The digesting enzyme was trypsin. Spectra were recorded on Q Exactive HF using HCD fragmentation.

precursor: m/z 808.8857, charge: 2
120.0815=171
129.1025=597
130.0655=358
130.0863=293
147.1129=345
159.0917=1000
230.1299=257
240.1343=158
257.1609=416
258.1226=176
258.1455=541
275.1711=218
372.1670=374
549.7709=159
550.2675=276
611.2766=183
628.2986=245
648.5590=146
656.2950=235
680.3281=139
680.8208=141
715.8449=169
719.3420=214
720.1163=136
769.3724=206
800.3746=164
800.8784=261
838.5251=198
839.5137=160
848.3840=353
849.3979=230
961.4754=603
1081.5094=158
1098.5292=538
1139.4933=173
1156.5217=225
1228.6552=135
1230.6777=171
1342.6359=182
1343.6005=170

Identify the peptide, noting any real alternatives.
WANFHLENSGWQK, 99%

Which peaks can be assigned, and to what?
120.08,immonium F
129.10,y(1)-H2O
130.09,y(1)-NH3
147.11,y(1)
159.09,immonium W
230.13,a(2)
257.16,y(2)-H2O
258.12,b(2)
258.15,y(2)-NH3
275.17,y(2)
372.17,b(3)
549.77,y(9)(2+)
628.30,a(5)
656.30,b(5)
680.33,y(11)(2+)
715.84,y(12)(2+)
719.34,y(6)
769.37,b(6)
800.37,prec-NH3(2+)
800.88,prec-NH3(2+) isotope
848.38,y(7)
961.48,y(8)
1081.51,y(9)-NH3
1098.53,y(9)
1139.49,b(10)-NH3
1156.52,b(10)
1342.64,y(11)-NH3

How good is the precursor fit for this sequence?
The deviation from the calculated m/z of 808.8839 is +2.3 ppm.

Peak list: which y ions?
y1, y2, y6, y7, y8, y9, y11 and y12.